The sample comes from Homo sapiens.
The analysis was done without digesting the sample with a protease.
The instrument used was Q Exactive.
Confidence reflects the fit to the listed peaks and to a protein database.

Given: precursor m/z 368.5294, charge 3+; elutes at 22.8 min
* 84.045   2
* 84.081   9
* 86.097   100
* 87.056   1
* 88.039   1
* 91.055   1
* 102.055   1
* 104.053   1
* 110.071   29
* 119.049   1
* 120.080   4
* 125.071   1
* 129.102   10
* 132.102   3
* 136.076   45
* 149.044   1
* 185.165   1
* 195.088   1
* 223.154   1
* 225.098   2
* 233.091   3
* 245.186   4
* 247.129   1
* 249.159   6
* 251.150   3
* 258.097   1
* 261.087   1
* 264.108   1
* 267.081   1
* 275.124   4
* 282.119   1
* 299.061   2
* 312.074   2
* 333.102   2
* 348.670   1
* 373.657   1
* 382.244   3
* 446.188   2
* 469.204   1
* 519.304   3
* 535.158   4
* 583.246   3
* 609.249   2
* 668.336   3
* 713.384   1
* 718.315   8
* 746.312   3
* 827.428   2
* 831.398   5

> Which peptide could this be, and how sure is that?
LYNGHHHLL, probability 0.99

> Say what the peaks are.
86.097: L/I immonium | 87.056: N immonium | 110.071: H immonium | 132.102: y1 | 136.076: Y immonium | 195.088: int GH | 223.154: int HL-CO | 245.186: y2 | 247.129: int HH-CO | 249.159: a2 | 251.150: int HL | 275.124: int HH | 382.244: y3 | 446.188: int NGHH | 469.204: int GHHH | 519.304: y4 | 713.384: y6 | 827.428: y7